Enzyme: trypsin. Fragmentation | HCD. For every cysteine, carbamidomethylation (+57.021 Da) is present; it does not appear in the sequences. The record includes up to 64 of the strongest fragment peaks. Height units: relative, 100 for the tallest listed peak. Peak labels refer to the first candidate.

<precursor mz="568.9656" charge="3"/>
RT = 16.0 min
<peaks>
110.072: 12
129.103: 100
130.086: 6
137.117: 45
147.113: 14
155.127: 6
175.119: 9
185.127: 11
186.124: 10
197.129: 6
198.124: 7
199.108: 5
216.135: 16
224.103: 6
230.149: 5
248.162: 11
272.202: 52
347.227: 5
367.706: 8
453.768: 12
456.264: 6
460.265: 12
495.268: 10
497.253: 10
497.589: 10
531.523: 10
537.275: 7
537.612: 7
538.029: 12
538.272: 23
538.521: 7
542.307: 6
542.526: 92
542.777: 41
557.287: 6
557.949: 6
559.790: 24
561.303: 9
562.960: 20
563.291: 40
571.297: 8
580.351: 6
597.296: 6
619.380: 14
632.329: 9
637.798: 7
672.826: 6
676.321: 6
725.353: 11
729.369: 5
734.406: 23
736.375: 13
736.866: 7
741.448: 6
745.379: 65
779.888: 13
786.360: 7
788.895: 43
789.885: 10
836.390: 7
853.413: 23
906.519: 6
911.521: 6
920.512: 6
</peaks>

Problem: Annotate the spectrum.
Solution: y1 at 147.113 | y2 at 248.162 | y3 at 347.227 | y6 at 619.380 | y7 at 734.406 | y7^2+ at 367.706 | y9^2+ at 460.265 | y12^2+ at 632.329 | y14^2+ at 745.379 | y14^3+ at 497.253 | y15^2+ at 788.895 | b2 at 216.135 | b7 at 786.360 | b14^2+ at 729.369 | b15^2+ at 779.888 | y1-18 at 129.103 | y1-17 at 130.086 | y2-18 at 230.149 | y14-18^2+ at 736.375 | y14-17^2+ at 736.866 | b2-18 at 198.124 | b2-17 at 199.108 | parent-18^3+ at 562.960 | parent-17^3+ at 563.291 | y14^3+ isotope at 497.589

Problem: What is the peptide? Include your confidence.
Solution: KSPENTEGKDGSKVTK, 0.99